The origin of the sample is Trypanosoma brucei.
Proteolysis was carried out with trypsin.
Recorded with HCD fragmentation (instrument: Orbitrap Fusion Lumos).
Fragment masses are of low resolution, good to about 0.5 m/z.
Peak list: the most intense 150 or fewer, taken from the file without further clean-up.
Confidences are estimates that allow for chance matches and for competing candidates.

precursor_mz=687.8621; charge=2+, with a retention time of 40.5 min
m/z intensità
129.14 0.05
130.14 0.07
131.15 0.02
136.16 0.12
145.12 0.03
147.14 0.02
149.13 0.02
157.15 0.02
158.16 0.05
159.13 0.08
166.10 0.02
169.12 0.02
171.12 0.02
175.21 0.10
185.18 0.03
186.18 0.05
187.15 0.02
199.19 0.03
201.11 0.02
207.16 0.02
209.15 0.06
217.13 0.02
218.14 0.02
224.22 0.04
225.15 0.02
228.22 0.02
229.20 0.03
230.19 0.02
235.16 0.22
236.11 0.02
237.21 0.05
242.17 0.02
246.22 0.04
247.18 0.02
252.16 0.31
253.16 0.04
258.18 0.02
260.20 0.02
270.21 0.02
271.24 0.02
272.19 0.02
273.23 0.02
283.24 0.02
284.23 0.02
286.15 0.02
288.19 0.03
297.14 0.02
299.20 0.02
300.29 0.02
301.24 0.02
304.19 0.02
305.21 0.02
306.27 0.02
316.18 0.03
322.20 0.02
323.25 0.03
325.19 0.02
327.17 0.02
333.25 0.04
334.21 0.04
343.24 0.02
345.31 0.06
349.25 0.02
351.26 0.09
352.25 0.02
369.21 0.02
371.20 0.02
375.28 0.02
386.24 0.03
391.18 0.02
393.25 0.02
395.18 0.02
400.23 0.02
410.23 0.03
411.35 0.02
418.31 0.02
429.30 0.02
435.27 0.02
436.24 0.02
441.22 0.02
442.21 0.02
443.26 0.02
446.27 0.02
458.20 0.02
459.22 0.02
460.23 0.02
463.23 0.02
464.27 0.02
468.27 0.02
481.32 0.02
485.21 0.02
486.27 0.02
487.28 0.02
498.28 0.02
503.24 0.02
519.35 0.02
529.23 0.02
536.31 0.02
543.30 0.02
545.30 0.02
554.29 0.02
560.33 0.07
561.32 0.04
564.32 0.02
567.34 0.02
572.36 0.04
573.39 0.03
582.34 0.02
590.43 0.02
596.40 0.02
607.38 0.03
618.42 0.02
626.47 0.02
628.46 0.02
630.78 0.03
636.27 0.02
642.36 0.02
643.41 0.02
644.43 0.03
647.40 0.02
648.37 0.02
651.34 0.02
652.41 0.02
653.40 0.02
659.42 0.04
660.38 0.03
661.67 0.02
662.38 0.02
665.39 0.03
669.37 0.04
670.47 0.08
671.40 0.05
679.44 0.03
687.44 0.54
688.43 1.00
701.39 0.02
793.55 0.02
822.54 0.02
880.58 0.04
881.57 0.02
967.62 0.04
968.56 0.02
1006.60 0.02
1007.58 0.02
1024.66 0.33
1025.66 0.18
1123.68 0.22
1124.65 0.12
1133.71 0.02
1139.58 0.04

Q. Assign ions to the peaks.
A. 175.21 is y1 | 288.19 is y2 | 435.27 is y3 | 536.31 is y4 | 607.38 is y5 | 793.55 is y7 | 880.58 is y8 | 967.62 is y9 | 1024.66 is y10 | 1123.68 is y11 | 252.16 is b2 | 351.26 is b3 | 582.34 is b6 | 669.37 is b7 | 157.15 is y1-H2O | 158.16 is y1-NH3 | 271.24 is y2-NH3 | 418.31 is y3-NH3 | 519.35 is y4-NH3 | 590.43 is y5-NH3 | 1006.60 is y10-H2O | 1007.58 is y10-NH3 | 235.16 is b2-NH3 | 333.25 is b3-H2O | 334.21 is b3-NH3 | 391.18 is b4-NH3 | 564.32 is b6-H2O | 651.34 is b7-H2O | 224.22 is a2 | 323.25 is a3 | 352.25 is b3 13C | 881.57 is y8 13C | 968.56 is y9 13C | 1025.66 is y10 13C | 1124.65 is y11 13C

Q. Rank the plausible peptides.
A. NHVGSSSVATFLR (confident, 99%)

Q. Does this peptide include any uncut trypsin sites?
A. No missed sites.

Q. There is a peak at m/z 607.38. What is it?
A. The identity of the m/z 607.38 peak is y5: the last 5 residues (ATFLR), charge 1+.

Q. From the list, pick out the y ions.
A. y1, y2, y3, y4, y5, y7, y8, y9, y10 and y11.